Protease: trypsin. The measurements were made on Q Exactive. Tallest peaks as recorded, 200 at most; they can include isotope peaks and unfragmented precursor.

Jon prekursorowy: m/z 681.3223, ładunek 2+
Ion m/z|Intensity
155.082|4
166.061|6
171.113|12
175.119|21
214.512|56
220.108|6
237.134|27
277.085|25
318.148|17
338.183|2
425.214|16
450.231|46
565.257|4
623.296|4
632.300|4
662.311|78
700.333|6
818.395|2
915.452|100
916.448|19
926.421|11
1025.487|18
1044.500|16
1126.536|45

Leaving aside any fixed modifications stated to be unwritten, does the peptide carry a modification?
Yes. Modification(s): oxidation on M3.

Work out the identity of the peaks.
m/z 155.082: PG internal
m/z 171.113: b2
m/z 175.119: y1
m/z 277.085: M[Oxidation]E internal
m/z 318.148: b3
m/z 450.231: y4
m/z 565.257: y5
m/z 662.311: y6
m/z 700.333: b7
m/z 818.395: y8
m/z 915.452: y9
m/z 916.448: y9 isotope
m/z 1044.500: y10

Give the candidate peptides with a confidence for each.
VAM[Oxidation]EPGVPDTSSR
Posterior probability: 99%

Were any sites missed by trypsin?
No.

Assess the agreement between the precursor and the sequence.
With a calculated m/z of 681.3219, the error comes to +0.6 ppm.

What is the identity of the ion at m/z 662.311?
m/z 662.311 is labelled y6, which refers to the last 6 residues (PDTSSR), charge 1+.

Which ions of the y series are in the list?
y1, y4, y5, y6, y8, y9 and y10.